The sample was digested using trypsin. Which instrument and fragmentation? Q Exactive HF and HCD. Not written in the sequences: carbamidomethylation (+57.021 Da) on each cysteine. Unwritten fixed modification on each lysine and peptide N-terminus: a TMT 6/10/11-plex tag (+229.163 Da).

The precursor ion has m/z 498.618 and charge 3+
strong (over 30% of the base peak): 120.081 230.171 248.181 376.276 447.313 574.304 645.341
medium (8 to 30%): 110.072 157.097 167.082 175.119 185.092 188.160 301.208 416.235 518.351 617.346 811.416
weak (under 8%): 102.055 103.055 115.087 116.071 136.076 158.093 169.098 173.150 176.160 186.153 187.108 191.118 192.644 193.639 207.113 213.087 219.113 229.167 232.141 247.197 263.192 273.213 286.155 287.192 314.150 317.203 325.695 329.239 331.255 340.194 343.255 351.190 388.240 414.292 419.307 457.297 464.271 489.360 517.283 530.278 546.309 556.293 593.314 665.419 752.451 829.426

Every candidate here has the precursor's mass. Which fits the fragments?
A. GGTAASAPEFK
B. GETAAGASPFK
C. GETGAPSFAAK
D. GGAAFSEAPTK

Choose C, GETGAPSFAAK. Looking at matched b and y ions, we get 2 for A, 4 for B, 11 for C and 2 for D.

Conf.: 0.99
Peak assignments: imm(E) (102.06), imm(F) (120.08), int(PS-CO) (157.10), int(PS-H2O) (167.08), int(AP) (169.10), int(PS) (185.09), int(FA-CO) (191.12), int(FA) (219.11), cleaved tag (230.17), b1 (287.19), y1 (376.28), a2 (388.24), b2 (416.24), y2 (447.31), b3 (517.28), y3 (518.35), a4 (546.31), b4-H2O (556.29), b4 (574.30), a5 (617.35), b5 (645.34), y4 (665.42), y5 (752.45), b7-H2O (811.42), b7 (829.43)